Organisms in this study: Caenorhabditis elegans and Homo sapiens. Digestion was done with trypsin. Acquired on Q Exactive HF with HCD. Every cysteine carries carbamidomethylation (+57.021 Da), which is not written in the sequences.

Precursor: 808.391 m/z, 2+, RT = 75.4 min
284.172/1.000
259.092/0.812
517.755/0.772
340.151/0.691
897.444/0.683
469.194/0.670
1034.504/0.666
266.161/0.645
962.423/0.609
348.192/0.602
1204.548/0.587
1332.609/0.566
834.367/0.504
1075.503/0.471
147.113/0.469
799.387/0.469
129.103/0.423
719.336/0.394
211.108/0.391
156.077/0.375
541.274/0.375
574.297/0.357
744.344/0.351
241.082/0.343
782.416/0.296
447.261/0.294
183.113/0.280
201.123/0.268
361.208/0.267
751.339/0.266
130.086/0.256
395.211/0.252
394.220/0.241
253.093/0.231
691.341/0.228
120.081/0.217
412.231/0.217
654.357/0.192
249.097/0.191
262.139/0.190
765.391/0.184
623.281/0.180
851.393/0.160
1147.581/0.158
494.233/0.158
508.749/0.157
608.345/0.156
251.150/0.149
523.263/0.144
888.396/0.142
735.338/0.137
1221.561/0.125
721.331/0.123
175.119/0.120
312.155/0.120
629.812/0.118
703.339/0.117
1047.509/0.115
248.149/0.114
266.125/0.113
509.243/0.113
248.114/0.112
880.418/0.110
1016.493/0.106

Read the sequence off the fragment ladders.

Precursor neutral mass is 1614.767 Da (m/z 808.391, charge state 2+).

Series: y; read from: C-terminus; start: water plus a proton (19.018):
y1 147.113: +128.095 = K
y2 284.172: +137.059 = H
y3 412.231: +128.059 = Q
y4 541.274: +129.043 = E
y5 654.357: +113.083 = L/I
y6 782.416: +128.059 = Q
y7 897.444: +115.028 = D
y8 1034.504: +137.060 = H
y9 1147.581: +113.077 = L/I
The gap from the last y ion to the whole peptide (MH+) is 468.19, which corresponds to unidentified residues

We read the b series from the N-terminus, starting from a proton (1.007):
b? 211.108: +210.101 = unidentified residues
b? 340.151: +129.043 = E
b? 469.194: +129.043 = E
b? 719.336: +250.142 = possibly H + L/I (order not shown)
b? 834.367: +115.031 = D
b? 962.423: +128.056 = Q
b? 1075.503: +113.080 = L/I
b? 1204.548: +129.045 = E
b? 1332.609: +128.061 = Q
The gap from the last b ion to the whole peptide (MH+, less water) is 265.16, which corresponds to possibly H + K (order not shown)

Combined: [210.101 Da]EELHDQLEQHK. These steps give only the mass of each gap. L stands for leucine or isoleucine, which have the same mass.

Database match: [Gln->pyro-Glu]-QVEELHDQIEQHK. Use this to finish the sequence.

Gap 210.101 -> [Gln->pyro-Glu]-QV (210.100)
Whole peptide: calculated 1614.764 Da, measured 1614.767.

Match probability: 0.99
Fragment assignments:
* 129.103 = y1-H2O
* 130.086 = y1-NH3
* 147.113 = y1
* 183.113 = a2
* 211.108 = b2
* 241.082 = EE-H2O internal
* 251.150 = LH internal
* 253.093 = HD internal
* 259.092 = EE internal
* 266.125 = QH internal
* 266.161 = y2-H2O
* 284.172 = y2
* 312.155 = a3
* 340.151 = b3
* 394.220 = y3-H2O
* 412.231 = y3
* 469.194 = b4
* 494.233 = LHDQ internal
* 508.749 = y8-H2O^2
* 509.243 = y8-NH3^2
* 517.755 = y8^2
* 523.263 = y4-H2O
* 541.274 = y4
* 574.297 = y9^2
* 629.812 = y10-H2O^2
* 654.357 = y5
* 691.341 = a6
* 703.339 = y11^2
* 719.336 = b6
* 735.338 = b12^2
* 765.391 = y6-NH3
* 782.416 = y6
* 799.387 = parent-H2O^2
* 834.367 = b7
* 880.418 = y7-NH3
* 897.444 = y7
* 962.423 = b8
* 1016.493 = y8-H2O
* 1034.504 = y8
* 1047.509 = a9
* 1075.503 = b9
* 1147.581 = y9
* 1204.548 = b10
* 1332.609 = b11